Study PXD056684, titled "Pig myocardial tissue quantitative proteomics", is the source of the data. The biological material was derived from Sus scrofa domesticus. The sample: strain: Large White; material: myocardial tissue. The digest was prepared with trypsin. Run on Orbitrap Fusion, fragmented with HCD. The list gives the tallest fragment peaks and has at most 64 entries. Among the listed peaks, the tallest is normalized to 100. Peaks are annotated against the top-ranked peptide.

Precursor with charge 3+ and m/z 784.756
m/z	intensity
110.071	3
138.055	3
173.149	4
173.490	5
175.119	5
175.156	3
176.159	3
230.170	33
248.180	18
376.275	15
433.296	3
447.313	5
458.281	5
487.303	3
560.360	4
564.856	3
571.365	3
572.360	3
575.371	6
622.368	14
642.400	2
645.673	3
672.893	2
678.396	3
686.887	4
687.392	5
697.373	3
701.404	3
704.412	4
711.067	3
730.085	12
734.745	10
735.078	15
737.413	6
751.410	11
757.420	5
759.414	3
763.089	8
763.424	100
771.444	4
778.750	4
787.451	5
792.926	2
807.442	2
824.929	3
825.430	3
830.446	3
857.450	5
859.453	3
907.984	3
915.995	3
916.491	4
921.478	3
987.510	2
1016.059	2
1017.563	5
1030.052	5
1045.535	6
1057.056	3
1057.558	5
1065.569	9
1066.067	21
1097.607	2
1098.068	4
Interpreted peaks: 763.424 parent-CH4SO^3, 230.170 intact tag, 376.275 y1, 622.368 b6^2, 751.410 b8^2, 575.371 y3, 1045.535 y7-CH4SO, 787.451 y5-CH4SO, 447.313 y2, 687.392 y4-NH3, 458.281 b1, 916.491 y6-CH4SO, 704.412 y4, 771.444 b4, 778.750 parent-H2O^3, 686.887 b7^2, 571.365 b2, 825.430 b9^2 M+1, 564.856 b5^2, 824.929 b9^2, 642.400 b3
Top candidate: (+229.16)-K(+100.02)LAEK(+229.16)DEEM(+15.99)EQAK(+229.16) (strong)
Molecular formula: C92[13C]12H173N20[15N]3O35S
Calculated mass: 2351.2499 Da
Intensity explained: 53%
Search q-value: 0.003
Order not fixed by the main ion series: none